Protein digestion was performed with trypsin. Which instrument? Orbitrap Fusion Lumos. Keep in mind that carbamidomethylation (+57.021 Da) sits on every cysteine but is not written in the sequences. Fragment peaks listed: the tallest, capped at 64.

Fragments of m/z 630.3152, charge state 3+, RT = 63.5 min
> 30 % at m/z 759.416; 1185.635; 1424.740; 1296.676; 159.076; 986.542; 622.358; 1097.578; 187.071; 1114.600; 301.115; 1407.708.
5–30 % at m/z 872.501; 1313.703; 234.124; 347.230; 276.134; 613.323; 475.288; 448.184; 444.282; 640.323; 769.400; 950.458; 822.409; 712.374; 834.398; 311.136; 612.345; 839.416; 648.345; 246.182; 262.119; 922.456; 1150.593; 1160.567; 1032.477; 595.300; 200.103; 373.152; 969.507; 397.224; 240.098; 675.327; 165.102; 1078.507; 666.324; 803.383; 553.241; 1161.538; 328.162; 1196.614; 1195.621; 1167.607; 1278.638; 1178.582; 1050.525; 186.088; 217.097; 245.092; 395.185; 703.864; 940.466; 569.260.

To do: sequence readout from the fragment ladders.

The precursor, m/z 630.3152 with charge state 3+, has neutral mass 1887.924 Da.

Here is the y series, read from the C-terminus and starting from water plus a proton (19.018):
y2 246.182: +227.164 = a gap that fits K + V (order open)
y3 347.230: +101.048 = T
y4 475.288: +128.058 = Q
y5 622.358: +147.070 = F
y6 759.416: +137.058 = H
y7 872.501: +113.085 = L/I
y8 986.542: +114.041 = N
y9 1114.600: +128.058 = Q
y10 1185.635: +71.035 = A
y11 1313.703: +128.068 = Q
Going from the last y ion to the whole peptide (MH+): 575.23 = a stretch that the mass alone does not identify

Reading from the N-terminal end, the b series starts at a proton (1.007):
b? 187.071: +186.064 = a gap that fits W, or A + D, or E + G (order open)
b? 301.115: +114.044 = N
b? 448.184: +147.069 = F

b 448.184 plus y 1313.703 differs from the neutral mass plus two protons by 128.05 = Q

Combined: [186.064]NFQQAQNLHFQT[227.164]. These steps give only the mass of each gap. L = Leu or Ile.

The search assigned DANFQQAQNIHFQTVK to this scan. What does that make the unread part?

DA weighs 186.064, for the gap of 186.064.
VK weighs 227.163, for the gap of 227.164.
Total: 1887.923 Da calculated, 1887.924 Da from the precursor.

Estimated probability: 99%
Assignments: y2 = 246.18, y3 = 347.23, y4 = 475.29, y5 = 622.36, y6 = 759.42, y7 = 872.50, y8 = 986.54, y9 = 1114.60, y10 = 1185.64, y11 = 1313.70, b2 = 187.07, b3 = 301.12, b4 = 448.18, y9-NH3 = 1097.58, y11-NH3 = 1296.68, y11-H2O++ = 648.35, y12-NH3 = 1424.74, y12-H2O++ = 712.37, a2 = 159.08, internal AN = 186.09, internal QA = 200.10, internal NF-CO = 234.12, internal NF = 262.12, internal FQ = 276.13, internal QQA = 328.16